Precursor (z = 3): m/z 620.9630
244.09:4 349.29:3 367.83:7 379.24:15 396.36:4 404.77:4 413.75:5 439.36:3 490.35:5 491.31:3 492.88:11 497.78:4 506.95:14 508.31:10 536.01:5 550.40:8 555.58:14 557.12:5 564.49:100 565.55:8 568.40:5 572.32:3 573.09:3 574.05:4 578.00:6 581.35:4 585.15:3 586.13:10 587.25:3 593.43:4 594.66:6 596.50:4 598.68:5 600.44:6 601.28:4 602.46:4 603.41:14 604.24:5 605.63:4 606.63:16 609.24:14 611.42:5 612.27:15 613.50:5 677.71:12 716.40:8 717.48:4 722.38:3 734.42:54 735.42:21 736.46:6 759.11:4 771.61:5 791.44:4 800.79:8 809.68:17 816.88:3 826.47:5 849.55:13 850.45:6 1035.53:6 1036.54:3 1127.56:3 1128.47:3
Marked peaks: y2 +PK = 244.09 | y4 +YT = 508.31 | y6 +PE = 734.42 | y8 +WD = 1035.53 | b3 +[Carbamidomethyl]-RPK = 439.36 | b4 +E = 568.40 | b6 +EE = 826.47 | b7 2+ +W = 506.95 | b8 +D = 1127.56 | b8 2+ = 564.49 | b10 2+ +PE = 677.71 | b11 2+ +Y = 759.11 | b12 2+ +T = 809.68 | y4-H2O = 490.35 | y6-H2O = 716.40 | b8-H2O 2+ = 555.58 | y6-H2O 13C = 717.48 | y6 13C = 735.42 | y8 13C = 1036.54
Possible peptides:
1. [Carbamidomethyl]-RPKEEEWDPEYTPK: 0.60
2. RPK[Carbamidomethyl]EEEWDPEYTPK: 0.05
These differ only in where the modification sits.

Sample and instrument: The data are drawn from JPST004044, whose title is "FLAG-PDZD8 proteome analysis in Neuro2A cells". Derived from Mus musculus. Conditions of this sample: strain: Neuro2A; material: cells; extract: FLAG immunoprecipitate. Digest: trypsin. MS used: LTQ Orbitrap. MS2 resolution: low (0.5 m/z tolerance).